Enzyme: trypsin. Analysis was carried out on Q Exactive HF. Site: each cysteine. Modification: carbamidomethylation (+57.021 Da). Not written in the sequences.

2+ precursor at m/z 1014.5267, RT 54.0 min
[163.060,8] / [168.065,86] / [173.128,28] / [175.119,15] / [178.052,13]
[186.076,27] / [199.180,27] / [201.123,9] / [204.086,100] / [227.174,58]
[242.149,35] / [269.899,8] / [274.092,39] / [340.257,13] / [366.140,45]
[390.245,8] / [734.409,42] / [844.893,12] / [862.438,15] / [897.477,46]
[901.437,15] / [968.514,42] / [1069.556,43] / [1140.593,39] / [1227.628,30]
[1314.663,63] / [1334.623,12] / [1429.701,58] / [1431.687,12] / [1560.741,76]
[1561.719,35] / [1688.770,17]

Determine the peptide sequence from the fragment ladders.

Charge 2+ and m/z 1014.5267 put the neutral mass of the precursor at 2027.039 Da.

y series from the C-terminal end, starting value H2O + H+ (19.018):
y1 175.119: +156.101 = R
y3 390.245: +215.126 = tentatively K + S, order unknown
y ion 734.409: +344.164 = a gap, not read here
y ion 897.477: +163.068 = Y
y ion 968.514: +71.037 = A
y ion 1069.556: +101.042 = T
y ion 1140.593: +71.037 = A
y ion 1227.628: +87.035 = S
y ion 1314.663: +87.035 = S
y ion 1429.701: +115.038 = D
y ion 1560.741: +131.040 = M
What is left from the last y ion to MH+: 467.31 = a gap, not read here

b series, reading in from the N-terminus, initial value a proton (1.007):
b2 227.174: +226.167 = possibly L/I + L/I
b3 340.257: +113.083 = L/I

From b 340.257, y 1560.741 and the neutral mass: 128.06 = Q

What the steps support is [gap 226.167]LQMDSSATAY[gap 344.164][gap 215.126]R; they leave the rest open. Mass does not tell L from I, so L stands for either.

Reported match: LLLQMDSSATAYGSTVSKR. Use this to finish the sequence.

226.167 = LL (calculated 226.168)
344.164 = GSTV (calculated 344.170)
215.126 = SK (calculated 215.127)
Its calculated mass is 2027.036 Da, and the precursor gives 2027.039.

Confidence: 0.99
Labelled peaks:
y15+ 1560.741
y13+ 1314.663
b2+ 227.174
y14+ 1429.701
y8+ 897.477
y10+ 1069.556
y9+ 968.514
y7+ 734.409
y11+ 1140.593
internal LQ 242.149
y12+ 1227.628
internal TV-CO 173.128
a2+ 199.180
y16+ 1688.770
y1+ 175.119
y17++ 901.437
b3+ 340.257
b13-NH3+ 1334.623
y16++ 844.893
internal TV 201.123
y3+ 390.245